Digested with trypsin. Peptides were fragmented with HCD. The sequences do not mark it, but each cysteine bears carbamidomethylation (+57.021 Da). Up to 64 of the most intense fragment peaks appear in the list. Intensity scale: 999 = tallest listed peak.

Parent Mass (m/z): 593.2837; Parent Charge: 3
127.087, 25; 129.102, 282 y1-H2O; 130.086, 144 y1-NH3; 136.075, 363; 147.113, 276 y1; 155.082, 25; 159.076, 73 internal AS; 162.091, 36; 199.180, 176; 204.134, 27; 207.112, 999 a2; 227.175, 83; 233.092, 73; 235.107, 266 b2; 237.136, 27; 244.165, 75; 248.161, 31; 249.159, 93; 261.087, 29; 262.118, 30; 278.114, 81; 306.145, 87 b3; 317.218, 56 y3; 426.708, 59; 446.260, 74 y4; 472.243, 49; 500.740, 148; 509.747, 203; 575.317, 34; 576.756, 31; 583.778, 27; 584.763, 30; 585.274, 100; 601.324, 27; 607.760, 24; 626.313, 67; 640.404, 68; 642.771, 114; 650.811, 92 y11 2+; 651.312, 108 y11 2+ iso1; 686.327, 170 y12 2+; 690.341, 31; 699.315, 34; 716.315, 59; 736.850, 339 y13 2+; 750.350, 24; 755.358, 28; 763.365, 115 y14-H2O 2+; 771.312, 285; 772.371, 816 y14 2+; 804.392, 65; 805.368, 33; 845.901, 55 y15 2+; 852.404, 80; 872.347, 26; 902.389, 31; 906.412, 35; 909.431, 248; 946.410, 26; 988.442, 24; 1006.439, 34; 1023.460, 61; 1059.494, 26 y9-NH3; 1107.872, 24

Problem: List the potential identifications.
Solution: SFATASHRN(+0.98)TEEEGLK
ID confidence: confident

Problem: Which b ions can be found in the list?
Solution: b2 and b3.

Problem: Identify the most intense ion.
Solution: m/z 207.112 corresponds to a2, i.e. the first 2 residues (SF), charge 1+, minus CO.